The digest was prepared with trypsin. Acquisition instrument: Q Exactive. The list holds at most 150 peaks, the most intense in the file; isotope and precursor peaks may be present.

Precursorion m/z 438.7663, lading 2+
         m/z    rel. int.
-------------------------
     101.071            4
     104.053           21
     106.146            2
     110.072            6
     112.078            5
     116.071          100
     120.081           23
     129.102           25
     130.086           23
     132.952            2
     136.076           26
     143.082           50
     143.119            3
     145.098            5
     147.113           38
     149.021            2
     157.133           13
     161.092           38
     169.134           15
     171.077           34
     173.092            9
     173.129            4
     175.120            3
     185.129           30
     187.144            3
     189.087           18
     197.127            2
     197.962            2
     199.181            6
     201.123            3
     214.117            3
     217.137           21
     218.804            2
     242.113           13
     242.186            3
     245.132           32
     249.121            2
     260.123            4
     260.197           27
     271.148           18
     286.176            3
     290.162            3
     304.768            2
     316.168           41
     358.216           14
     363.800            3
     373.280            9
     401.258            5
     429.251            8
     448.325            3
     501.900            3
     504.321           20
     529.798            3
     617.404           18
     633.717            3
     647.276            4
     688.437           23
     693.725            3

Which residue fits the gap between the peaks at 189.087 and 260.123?
For a gap of 71.036, the match is alanine (A), with residue mass 71.037.

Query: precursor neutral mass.
From (m/z − 1.00728) × 2 we get 875.518 Da.

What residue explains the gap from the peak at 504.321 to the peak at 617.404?
Delta = 113.083; match: leucine or isoleucine (L/I) (residue mass 113.084).

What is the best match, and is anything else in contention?
STALMLIK
Estimated probability: 0.99

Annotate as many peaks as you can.
y_1 = 147.113; y_2 = 260.197; y_3 = 373.280; y_4 = 504.321; y_5 = 617.404; y_6 = 688.437; b_2 = 189.087; b_3 = 260.123; y_1-H2O = 129.102; y_1-NH3 = 130.086; y_2-H2O = 242.186; b_2-H2O = 171.077; b_3-H2O = 242.113; a_2 = 161.092; int TAL = 286.176; int ALM = 316.168; int LML = 358.216; int ALML = 429.251; imm M = 104.053

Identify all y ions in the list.
y1, y2, y3, y4, y5 and y6.

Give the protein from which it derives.
Lipopolysaccharide biosynthesis protein (TPE_1068, S6A8C0, Treponema pedis), residues 62 to 69.

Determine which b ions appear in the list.
b2 and b3.